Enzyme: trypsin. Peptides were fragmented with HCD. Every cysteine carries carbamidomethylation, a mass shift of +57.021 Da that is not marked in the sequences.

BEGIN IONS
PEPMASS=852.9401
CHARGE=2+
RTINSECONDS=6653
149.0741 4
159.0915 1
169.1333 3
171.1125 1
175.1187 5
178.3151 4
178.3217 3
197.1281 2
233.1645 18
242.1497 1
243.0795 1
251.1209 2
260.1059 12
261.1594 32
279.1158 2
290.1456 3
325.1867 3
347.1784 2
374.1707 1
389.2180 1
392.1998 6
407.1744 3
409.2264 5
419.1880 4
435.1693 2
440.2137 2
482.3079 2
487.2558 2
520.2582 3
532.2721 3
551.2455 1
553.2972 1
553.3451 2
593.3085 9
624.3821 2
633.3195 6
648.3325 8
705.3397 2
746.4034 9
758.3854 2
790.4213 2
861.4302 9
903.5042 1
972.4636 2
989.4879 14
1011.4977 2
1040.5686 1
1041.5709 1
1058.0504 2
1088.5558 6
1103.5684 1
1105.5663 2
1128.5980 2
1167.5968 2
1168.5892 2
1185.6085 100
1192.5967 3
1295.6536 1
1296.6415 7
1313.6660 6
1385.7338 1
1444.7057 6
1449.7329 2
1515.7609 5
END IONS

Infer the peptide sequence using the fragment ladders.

Precursor (2+) at m/z 852.9401: neutral mass 1703.866 Da.

Reading the y ions from the C-terminus, with water plus a proton (19.018) as the start:
y1 175.1187: +156.1009 = R
y2 290.1456: +115.0269 = D
y3 419.1880: +129.0424 = E
y4 532.2721: +113.0841 = L/I
y5 633.3195: +101.0474 = T
y6 746.4034: +113.0839 = L/I
y7 861.4302: +115.0268 = D
y8 989.4879: +128.0577 = Q
y9 1088.5558: +99.0679 = V
y10 1185.6085: +97.0527 = P
y11 1313.6660: +128.0575 = Q
y12 1444.7057: +131.0397 = M
From the end of the y ladder to the whole peptide (MH+): 260.17 = maybe F + L/I; order not shown

From the N-terminus, the b series, with one proton (1.007) as its origin:
b2 261.1594: +260.1521 = maybe F + L/I; order not shown
b3 392.1998: +131.0404 = M
b4 520.2582: +128.0584 = Q

Reading, N- to C-terminus: [260.1521]MQPVQDLTLEDR (unresolved stretches are given as masses). L = Leu or Ile.

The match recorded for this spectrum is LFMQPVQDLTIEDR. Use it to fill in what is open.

260.1521: LF, 260.152 by calculation
Total: 1703.855 Da calculated, 1703.866 Da from the precursor.

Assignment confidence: probable, 90%
Fragment ions:
169.1333	int PV-CO
175.1187	y1
197.1281	int PV
233.1645	a2
251.1209	int FM-CO
260.1059	int MQ
261.1594	b2
279.1158	int FM
290.1456	y2
325.1867	int QPV
392.1998	b3
407.1744	int FMQ
419.1880	y3
440.2137	int PVQD
520.2582	b4
532.2721	y4
553.2972	int PVQDL
593.3085	y10++
633.3195	y5
648.3325	y11-H2O++
746.4034	y6
861.4302	y7
972.4636	y8-NH3
989.4879	y8
1088.5558	y9
1167.5968	y10-H2O
1168.5892	y10-NH3
1185.6085	y10
1295.6536	y11-H2O
1296.6415	y11-NH3
1313.6660	y11
1444.7057	y12
Likely also present: ASLLDADKLGATCAESESLAAPLPR, 3+, precursor 852.77. Ions: y4 482.3079, y5 553.3451, y6 624.3821, y10 1040.5686